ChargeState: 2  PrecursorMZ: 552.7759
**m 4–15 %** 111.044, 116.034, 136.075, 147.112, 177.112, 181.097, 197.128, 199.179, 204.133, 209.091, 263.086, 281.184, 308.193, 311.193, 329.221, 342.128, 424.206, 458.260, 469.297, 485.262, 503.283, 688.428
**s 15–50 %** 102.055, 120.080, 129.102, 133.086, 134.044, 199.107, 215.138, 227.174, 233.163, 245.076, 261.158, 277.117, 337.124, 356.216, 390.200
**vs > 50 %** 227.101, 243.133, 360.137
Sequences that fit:
* LELLFEPED - 0.99
PTMs: none | Formula: C51H77N9O18 | Monoisotopic mass: 1103.5387 Da | Matched intensity: 78% | Backbone bonds with an ion: 6 of 8
Fragment ions: immonium E at 102.06, y1-H2O at 116.03, immonium F at 120.08, y1 at 134.04, internal EP-CO at 199.11, internal LL-CO at 199.18, internal EP-H2O at 209.09, a2 at 215.14, internal EP at 227.10, internal LL at 227.17, internal LF-CO at 233.16, b2 at 243.13, y2-H2O at 245.08, internal LF at 261.16, y2 at 263.09, internal FE at 277.12, y3-H2O at 342.13, b3 at 356.22, y3 at 360.14, internal LFE at 390.20, b4 at 469.30, internal ELLF at 503.28

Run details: Source species: Mus musculus. Cleaved with trypsin. The spectra come from Q Exactive HF, and fragmentation was by HCD.